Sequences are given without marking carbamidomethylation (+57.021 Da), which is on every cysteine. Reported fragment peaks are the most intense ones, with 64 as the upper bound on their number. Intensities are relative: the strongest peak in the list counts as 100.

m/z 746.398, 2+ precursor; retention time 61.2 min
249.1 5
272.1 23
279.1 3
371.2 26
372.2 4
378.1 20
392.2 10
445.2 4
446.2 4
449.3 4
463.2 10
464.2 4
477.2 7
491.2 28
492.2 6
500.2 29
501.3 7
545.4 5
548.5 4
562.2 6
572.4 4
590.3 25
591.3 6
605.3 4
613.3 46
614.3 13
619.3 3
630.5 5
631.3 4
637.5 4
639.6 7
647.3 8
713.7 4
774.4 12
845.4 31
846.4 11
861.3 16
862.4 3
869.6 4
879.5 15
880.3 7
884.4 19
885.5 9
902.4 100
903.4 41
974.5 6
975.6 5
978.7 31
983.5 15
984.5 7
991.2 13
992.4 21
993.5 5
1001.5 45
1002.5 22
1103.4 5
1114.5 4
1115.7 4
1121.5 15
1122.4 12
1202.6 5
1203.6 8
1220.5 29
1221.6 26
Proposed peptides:
  VDYIVGTMIEVPR (confidence 99%)
Matched intensity: 82%
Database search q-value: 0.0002
Source protein: pyruvate, phosphate dikinase (TCDM_00696, V5BBD4)
Order not fixed by the main ion series: V1-Y3, T7-M8, P12-R13
Ions assigned:
249.1 5 ?
272.1 23 y2
279.1 3 ?
371.2 26 y3
372.2 4 y3 13C
378.1 20 b3
392.2 10 ?
445.2 4 ?
446.2 4 ?
449.3 4 ?
463.2 10 a4
464.2 4 ?
477.2 7 ?
491.2 28 b4
492.2 6 b4 13C
500.2 29 y4
501.3 7 ?
545.4 5 ?
548.5 4 ?
562.2 6 a5
572.4 4 b5-H2O
590.3 25 b5
591.3 6 b5 13C
605.3 4 ?
613.3 46 y5
614.3 13 y5 13C
619.3 3 a6
630.5 5 ?
631.3 4 ?
637.5 4 ?
639.6 7 ?
647.3 8 b6
713.7 4 ?
774.4 12 ?
845.4 31 y7
846.4 11 y7 13C
861.3 16 b8-H2O
862.4 3 b8-H2O 13C
869.6 4 ?
879.5 15 b8
880.3 7 b8 13C
884.4 19 y8-H2O
885.5 9 y8-H2O 13C
902.4 100 y8
903.4 41 y8 13C
974.5 6 b9-H2O
975.6 5 b9-H2O 13C
978.7 31 ?
983.5 15 y9-H2O
984.5 7 ?
991.2 13 ?
992.4 21 b9
993.5 5 b9 13C
1001.5 45 y9
1002.5 22 y9 13C
1103.4 5 b10-H2O
1114.5 4 y10
1115.7 4 ?
1121.5 15 b10
1122.4 12 b10 13C
1202.6 5 b11-H2O
1203.6 8 ?
1220.5 29 b11
1221.6 26 b11 13C

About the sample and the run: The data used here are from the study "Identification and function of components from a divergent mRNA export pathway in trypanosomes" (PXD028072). The sample was obtained from Trypanosoma cruzi Dm28c. The sample: strain: Dm28c; genotype: wild type. The peptides come from proteins digested with trypsin. Spectrometer: LTQ Orbitrap XL ETD. The fragment scans are low resolution (about ±0.5 m/z).